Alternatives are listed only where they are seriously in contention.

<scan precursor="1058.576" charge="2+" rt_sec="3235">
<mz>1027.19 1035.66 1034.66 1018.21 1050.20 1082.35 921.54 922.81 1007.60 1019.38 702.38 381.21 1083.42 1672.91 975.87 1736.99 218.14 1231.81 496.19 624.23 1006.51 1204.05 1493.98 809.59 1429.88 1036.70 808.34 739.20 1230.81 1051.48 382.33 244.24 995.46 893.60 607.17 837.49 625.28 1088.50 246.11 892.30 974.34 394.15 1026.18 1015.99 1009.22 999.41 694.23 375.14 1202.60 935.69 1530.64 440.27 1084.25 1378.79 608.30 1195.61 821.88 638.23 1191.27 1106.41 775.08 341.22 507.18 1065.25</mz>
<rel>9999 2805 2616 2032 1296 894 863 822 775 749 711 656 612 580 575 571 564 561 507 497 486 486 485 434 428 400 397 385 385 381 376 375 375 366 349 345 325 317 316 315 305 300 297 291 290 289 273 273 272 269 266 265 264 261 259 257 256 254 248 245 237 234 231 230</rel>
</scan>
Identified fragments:
y2 +AK 218.14
y3 +Y 381.21
y4 +D 496.19
y5 +Q 624.23
y6 +D 739.20
y9 +PVM(ox) 1082.35
y10 +L 1195.61
b5 608.30
b7 +SL 808.34
b8 +L 921.54
b9 +L 1034.66
b11 +PV 1230.81
y16-H2O^2 922.81
a8 893.60
y9 13C 1083.42
Putative IDs: {"RPILQSLLLPVM(ox)DQDYAK": "very strong, 99%"}
Modified residues: oxidation on M12 | Theoretical neutral mass: 2115.1398 Da | Intensity explained: 24% | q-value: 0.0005 | Protein match: ER membrane protein complex subunit 1 (EMC1, Q8N766)

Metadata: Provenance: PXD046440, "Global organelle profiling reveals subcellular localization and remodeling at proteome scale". The study's record names Homo sapiens and Human coronavirus OC43. Sample details: strain: HEK293; material: cells. The peptides come from proteins digested with trypsin. Recorded with HCD fragmentation (instrument: Orbitrap Fusion Lumos). Fragment m/z values are accurate only to about 0.5.